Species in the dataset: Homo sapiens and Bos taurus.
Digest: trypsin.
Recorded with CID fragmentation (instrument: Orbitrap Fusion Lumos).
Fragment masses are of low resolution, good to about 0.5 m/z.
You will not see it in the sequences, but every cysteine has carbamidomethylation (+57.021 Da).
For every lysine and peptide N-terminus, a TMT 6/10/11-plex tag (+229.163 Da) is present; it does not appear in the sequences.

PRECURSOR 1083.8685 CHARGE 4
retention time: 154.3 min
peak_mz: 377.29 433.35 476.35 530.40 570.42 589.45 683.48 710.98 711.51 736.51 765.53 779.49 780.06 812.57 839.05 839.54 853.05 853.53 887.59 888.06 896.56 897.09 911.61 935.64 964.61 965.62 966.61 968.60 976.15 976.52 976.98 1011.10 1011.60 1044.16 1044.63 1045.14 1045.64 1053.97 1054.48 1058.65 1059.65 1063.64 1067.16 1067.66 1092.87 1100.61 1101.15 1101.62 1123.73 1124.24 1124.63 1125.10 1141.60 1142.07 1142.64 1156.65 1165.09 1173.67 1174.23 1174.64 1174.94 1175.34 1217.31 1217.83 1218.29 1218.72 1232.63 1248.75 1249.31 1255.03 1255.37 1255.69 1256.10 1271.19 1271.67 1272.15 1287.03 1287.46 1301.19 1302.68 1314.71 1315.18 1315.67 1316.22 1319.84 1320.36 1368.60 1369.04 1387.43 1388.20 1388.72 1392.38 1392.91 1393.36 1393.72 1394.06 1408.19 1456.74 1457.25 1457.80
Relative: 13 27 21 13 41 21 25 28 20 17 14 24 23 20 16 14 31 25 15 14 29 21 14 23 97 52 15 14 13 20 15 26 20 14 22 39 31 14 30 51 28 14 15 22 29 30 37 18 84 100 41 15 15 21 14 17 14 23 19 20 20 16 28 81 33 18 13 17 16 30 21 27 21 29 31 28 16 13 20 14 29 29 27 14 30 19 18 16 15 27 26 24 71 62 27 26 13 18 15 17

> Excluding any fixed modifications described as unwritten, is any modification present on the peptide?
No, there is none to report.

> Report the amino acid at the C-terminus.
Lysine (K)

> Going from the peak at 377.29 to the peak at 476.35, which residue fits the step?
The residue mass of valine (V) is 99.07, which matches the gap of 99.06.

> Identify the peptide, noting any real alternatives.
* FVIFLDVKHFSPEDLTVKVQEDFVEIHGK, high

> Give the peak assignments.
- b6, 964.61
- b15^2, 1123.73
- b18-H2O^2, 1393.36
- b6 isotope, 965.62
- y7, 1058.65
- y3, 570.42
- b7-H2O, 1045.64
- y18^2, 1271.67
- b10^2, 853.05
- y15^2, 1100.61
- b26^3, 1255.03
- b28^3 or y28^3, 1319.84
- y19^2, 1314.71
- b11^2, 896.56
- b8^2, 710.98
- y7 isotope, 1059.65
- y20^2, 1388.20
- y2, 433.35
- y4, 683.48
- b9^2, 779.49
- y8, 1173.67
- b3, 589.45
- b2, 476.35
- y5, 812.57
- b16^2, 1174.23
- y21^2, 1456.74
- b4, 736.51
- b14^2, 1067.16
- b7, 1063.64
- y9, 1302.68
- y6, 911.61
- y14^2, 1044.16
- b1, 377.29

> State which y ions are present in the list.
y2, y3, y4, y5, y6, y7, y8, y9, y14, y15, y18, y19, y20 and y21.

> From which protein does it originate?
Alpha-crystallin A chain (CRYAA, P02470, Bos taurus), residues 71 to 99.

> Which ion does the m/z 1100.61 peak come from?
It is y15^2 at m/z 1100.61: the last 15 residues (LTVKVQEDFVEIHGK), charge 2+.

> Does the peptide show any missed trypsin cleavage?
Yes, 2: after K8 and K18.